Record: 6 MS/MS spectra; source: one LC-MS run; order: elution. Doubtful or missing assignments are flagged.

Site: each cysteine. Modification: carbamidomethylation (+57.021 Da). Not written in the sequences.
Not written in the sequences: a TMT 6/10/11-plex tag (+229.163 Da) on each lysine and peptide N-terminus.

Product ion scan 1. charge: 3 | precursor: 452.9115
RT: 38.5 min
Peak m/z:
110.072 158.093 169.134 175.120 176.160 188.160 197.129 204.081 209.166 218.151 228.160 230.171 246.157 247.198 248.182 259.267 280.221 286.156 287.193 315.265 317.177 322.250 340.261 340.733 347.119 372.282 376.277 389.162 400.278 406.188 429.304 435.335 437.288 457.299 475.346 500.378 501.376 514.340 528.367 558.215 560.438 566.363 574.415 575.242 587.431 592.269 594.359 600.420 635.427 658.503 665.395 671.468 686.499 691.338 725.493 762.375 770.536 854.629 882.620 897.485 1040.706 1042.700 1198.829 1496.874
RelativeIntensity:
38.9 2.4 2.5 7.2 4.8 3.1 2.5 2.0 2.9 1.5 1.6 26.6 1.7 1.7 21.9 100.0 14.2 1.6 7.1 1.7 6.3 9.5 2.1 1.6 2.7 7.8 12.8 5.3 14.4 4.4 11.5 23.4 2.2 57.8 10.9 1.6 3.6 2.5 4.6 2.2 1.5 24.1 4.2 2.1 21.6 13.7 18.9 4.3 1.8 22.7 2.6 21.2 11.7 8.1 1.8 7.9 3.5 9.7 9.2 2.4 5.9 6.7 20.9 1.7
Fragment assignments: 175.120 -> y1 +R; 246.157 -> y2 +A; 406.188 -> y3 +C; 592.269 -> y4 +W; 691.338 -> y5 +V; 762.375 -> y6 +A; 287.193 -> b1 +G; 400.278 -> b2 +L; 457.299 -> b3 +G; 594.359 -> b4 +H; 665.395 -> b5 +A; 158.093 -> y1-NH3; 389.162 -> y3-NH3; 575.242 -> y4-NH3; 372.282 -> a2; 429.304 -> a3; 566.363 -> a4; 110.072 -> imm. H; 230.171 -> cleaved tag
Ranking:
1. GLGHAVWCAR at M+1, 99%
Cleavages seen: 9 of 9
Protein: UTP--glucose-1-phosphate uridylyltransferase (gtaB, Q05852)

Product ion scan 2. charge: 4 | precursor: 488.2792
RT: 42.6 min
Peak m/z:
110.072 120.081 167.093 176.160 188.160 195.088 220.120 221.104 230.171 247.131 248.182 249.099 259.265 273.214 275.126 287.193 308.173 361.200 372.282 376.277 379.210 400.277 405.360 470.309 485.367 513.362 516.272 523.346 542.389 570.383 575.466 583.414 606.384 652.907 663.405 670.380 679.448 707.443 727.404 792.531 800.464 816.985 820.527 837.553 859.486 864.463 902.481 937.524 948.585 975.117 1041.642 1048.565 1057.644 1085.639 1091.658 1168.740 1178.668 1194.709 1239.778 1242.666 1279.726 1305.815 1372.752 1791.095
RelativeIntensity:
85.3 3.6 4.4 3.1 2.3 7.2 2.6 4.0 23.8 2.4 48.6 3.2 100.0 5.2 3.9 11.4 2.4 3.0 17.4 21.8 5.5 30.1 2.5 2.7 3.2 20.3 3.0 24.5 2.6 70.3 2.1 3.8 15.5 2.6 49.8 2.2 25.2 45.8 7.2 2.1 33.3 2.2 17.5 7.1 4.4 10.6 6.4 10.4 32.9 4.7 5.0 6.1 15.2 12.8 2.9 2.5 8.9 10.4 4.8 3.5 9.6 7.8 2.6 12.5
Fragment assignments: 376.277 -> y1 +K; 523.346 -> y2 +F; 670.380 -> y3 +M[Oxidation]; 727.404 -> y4 +G; 864.463 -> y5 +H; 1242.666 -> y8 +LQH; 287.193 -> b1 +G; 400.277 -> b2 +I; 513.362 -> b3 +L; 570.383 -> b4 +G; 707.443 -> b5 +H; 820.527 -> b6 +L; 948.585 -> b7 +Q; 1085.639 -> b8 +H; 1279.726 -> b10 +HG; 606.384 -> y3-CH4SO; 663.405 -> y4-CH4SO; 800.464 -> y5-CH4SO; 937.524 -> y6-CH4SO; 1178.668 -> y8-CH4SO; 1372.752 -> y10-CH4SO; 372.282 -> a2; 485.367 -> a3; 542.389 -> a4; 679.448 -> a5; 792.531 -> a6; 1057.644 -> a8; 167.093 -> int GH-CO; 195.088 -> int GH; 247.131 -> int HH-CO; 275.126 -> int HH; 308.173 -> int LGH; 379.210 -> int HLQ; 516.272 -> int HLQH; 110.072 -> imm. H; 120.081 -> imm. F; 230.171 -> cleaved tag
Ranking:
1. GILGHLQHHGM[Oxidation]FK at M+1, 99%
Cleavages seen: 12 of 12
Protein: Uncharacterized protein YjaZ (yjaZ, O31596)

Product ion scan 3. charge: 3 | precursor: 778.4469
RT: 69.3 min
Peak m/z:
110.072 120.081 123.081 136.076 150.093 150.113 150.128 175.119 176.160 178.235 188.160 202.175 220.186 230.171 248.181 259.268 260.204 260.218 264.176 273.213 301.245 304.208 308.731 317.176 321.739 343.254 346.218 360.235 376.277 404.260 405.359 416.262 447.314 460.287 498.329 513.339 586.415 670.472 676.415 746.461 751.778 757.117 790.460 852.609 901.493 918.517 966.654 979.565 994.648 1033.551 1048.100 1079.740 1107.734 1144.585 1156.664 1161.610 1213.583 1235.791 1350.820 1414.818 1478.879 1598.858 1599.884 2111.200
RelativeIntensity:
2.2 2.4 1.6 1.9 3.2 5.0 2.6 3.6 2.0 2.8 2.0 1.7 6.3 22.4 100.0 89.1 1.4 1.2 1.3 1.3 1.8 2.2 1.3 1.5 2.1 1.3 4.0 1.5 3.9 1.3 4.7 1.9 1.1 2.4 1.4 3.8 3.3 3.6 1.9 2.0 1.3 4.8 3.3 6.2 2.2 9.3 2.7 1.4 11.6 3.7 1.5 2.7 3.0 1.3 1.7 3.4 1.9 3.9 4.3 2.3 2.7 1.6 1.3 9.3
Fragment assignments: 175.119 -> y1 +R; 416.262 -> y3 +QI; 790.460 -> y6 +FLN; 918.517 -> y7 +Q; 1033.551 -> y8 +D; 1161.610 -> y9 +Q; 1598.858 -> y13; 1414.818 -> b8; 901.493 -> y7-NH3; 1144.585 -> y9-NH3; 670.472 -> b2-CH4SO; 994.648 -> b5-CH4SO; 1107.734 -> b6-CH4SO; 1235.791 -> b7-CH4SO; 1350.820 -> b8-CH4SO; 1478.879 -> b9-CH4SO; 120.081 -> imm. F; 230.171 -> cleaved tag
Ranking:
1. M[Oxidation]KPINIQDQFLNQIR at M+1, 90%
Cleavages seen: 7 of 14
Protein: RNA-binding protein Hfq (hfq, O31796)

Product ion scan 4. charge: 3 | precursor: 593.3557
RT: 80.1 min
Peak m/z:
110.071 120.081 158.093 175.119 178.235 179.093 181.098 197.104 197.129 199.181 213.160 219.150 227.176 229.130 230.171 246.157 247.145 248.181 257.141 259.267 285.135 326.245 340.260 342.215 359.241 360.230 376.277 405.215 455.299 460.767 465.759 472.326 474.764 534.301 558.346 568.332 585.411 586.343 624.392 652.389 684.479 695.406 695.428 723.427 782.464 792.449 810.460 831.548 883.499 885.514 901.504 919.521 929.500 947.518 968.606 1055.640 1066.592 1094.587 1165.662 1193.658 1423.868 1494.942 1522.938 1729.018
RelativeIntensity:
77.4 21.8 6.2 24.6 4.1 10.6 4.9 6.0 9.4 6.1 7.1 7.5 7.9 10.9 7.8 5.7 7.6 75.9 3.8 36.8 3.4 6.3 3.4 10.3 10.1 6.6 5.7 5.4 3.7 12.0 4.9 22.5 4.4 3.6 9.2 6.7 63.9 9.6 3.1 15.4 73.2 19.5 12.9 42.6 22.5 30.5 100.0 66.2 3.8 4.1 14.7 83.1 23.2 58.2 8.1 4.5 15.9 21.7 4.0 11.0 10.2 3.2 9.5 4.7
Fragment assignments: 175.119 -> y1 +R; 246.157 -> y2 +A; 359.241 -> y3 +L; 472.326 -> y4 +I; 585.411 -> y5 +L; 684.479 -> y6 +V; 831.548 -> y7 +F; 968.606 -> y8 +H; 1055.640 -> y9 +S; 652.389 -> b4; 723.427 -> b5 +A; 810.460 -> b6 +S; 947.518 -> b7 +H; 1094.587 -> b8 +F; 1193.658 -> b9 +V; 158.093 -> y1-NH3; 229.130 -> y2-NH3; 342.215 -> y3-NH3; 455.299 -> y4-NH3; 792.449 -> b6-H2O; 929.500 -> b7-H2O; 624.392 -> a4; 695.428 -> a5; 782.464 -> a6; 919.521 -> a7; 1066.592 -> a8; 1165.662 -> a9; 199.181 -> int LI-CO; 213.160 -> int VL; 219.150 -> int FV-CO; 227.176 -> int LI; 247.145 -> int FV; 257.141 -> int HF-CO; 285.135 -> int HF; 326.245 -> int VLI; 340.260 -> int LIL; 360.230 -> int FVL; 110.071 -> imm. H; 120.081 -> imm. F; 230.171 -> cleaved tag
Ranking:
1. Q[Ammonia-loss]LPTASHFVLILAR, 70%
2. another sequence or form, 30%

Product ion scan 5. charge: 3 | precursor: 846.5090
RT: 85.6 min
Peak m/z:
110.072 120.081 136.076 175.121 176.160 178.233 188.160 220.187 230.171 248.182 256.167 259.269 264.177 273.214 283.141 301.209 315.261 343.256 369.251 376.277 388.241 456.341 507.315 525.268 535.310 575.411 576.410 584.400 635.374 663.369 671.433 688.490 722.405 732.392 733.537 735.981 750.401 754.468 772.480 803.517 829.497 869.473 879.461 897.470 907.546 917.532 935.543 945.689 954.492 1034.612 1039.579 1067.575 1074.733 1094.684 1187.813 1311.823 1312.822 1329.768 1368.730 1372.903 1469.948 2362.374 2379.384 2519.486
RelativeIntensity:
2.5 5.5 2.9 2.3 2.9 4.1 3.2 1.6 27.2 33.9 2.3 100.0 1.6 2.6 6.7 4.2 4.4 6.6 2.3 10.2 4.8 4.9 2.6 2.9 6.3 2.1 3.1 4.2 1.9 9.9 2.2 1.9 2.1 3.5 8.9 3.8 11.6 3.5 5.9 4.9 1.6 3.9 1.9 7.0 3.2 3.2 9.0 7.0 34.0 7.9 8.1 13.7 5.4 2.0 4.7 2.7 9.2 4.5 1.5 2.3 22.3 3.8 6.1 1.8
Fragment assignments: 376.277 -> y1 +K; 733.537 -> y2 +K; 945.689 -> y4 +VI; 1074.733 -> y5 +E; 1187.813 -> y6 +L; 1372.903 -> y8 +GQ; 1469.948 -> y9 +P; 301.209 -> b1 +A; 388.241 -> b2 +S; 535.310 -> b3 +F; 663.369 -> b4 +Q; 750.401 -> b5 +S; 897.470 -> b6 +F; 954.492 -> b7 +G; 1067.575 -> b8 +I; 732.392 -> b5-H2O; 879.461 -> b6-H2O; 273.214 -> a1; 507.315 -> a3; 635.374 -> a4; 722.405 -> a5; 869.473 -> a6; 1039.579 -> a8; 283.141 -> int PGQ; 525.268 -> int PGQLE; 120.081 -> imm. F; 230.171 -> cleaved tag
Ranking:
1. ASFQSFGIPGQLEVIKK at M+1, 99%
Cleavages seen: 14 of 16
Protein: Blue-light photoreceptor (pfyP, O34627)

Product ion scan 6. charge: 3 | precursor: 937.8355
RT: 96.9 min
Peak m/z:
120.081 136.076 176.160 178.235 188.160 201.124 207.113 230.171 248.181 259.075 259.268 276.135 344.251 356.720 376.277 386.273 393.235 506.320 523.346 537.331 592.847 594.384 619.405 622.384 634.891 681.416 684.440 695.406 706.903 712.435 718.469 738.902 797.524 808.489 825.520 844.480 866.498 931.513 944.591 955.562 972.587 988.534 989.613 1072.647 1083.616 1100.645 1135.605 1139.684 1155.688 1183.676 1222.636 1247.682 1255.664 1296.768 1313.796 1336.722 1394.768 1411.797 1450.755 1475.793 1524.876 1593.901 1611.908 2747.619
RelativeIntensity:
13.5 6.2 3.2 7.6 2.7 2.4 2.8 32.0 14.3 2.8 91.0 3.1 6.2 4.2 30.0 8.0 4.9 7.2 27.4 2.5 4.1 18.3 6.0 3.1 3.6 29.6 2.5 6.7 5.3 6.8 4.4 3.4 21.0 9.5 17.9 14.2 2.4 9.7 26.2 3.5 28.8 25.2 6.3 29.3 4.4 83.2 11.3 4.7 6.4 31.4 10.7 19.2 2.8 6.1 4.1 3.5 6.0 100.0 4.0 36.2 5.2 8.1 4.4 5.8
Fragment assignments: 376.277 -> y1 +K; 523.346 -> y2 +F; 594.384 -> y3 +A; 681.416 -> y4 +S; 844.480 -> y5 +Y; 931.513 -> y6 +S; 988.534 -> y7 +G; 1135.605 -> y8 +F; 1222.636 -> y9 +S; 1450.755 -> y11 +DL; 386.273 -> b1 +R; 712.435 -> b5; 356.720 -> b5 2+; 825.520 -> b6 +L; 972.587 -> b7 +F; 1100.645 -> b8 +Q; 1247.682 -> b9 +M[Oxidation]; 1475.793 -> b11 +ID; 506.320 -> y2-NH3; 695.406 -> b5-NH3; 808.489 -> b6-NH3; 955.562 -> b7-NH3; 1083.616 -> b8-NH3; 1183.676 -> b9-CH4SO; 1296.768 -> b10-CH4SO; 1411.797 -> b11-CH4SO; 1524.876 -> b12-CH4SO; 1611.908 -> b13-CH4SO; 684.440 -> a5; 797.524 -> a6; 944.591 -> a7; 1072.647 -> a8; 201.124 -> int LS; 276.135 -> int FQ; 120.081 -> imm. F; 136.076 -> imm. Y; 230.171 -> cleaved tag
Ranking:
1. RPTGALFQM[Oxidation]IDLSFGSYSAFK at M+1, 99%
Cleavages seen: 17 of 20
Protein: Probable superoxide dismutase [Fe] (sodF, O35023)

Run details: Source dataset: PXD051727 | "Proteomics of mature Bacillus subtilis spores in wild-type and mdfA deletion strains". Species sampled: Bacillus subtilis PY79. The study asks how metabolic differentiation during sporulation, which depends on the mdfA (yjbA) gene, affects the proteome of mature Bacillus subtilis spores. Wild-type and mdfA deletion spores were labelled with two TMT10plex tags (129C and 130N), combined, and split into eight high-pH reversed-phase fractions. Sample conditions: strain: PY79; material: mature spores; extract: high pH reversed-phase peptide fraction; fraction: 8. The peptides result from digestion with trypsin. Analysis was carried out on Orbitrap Fusion.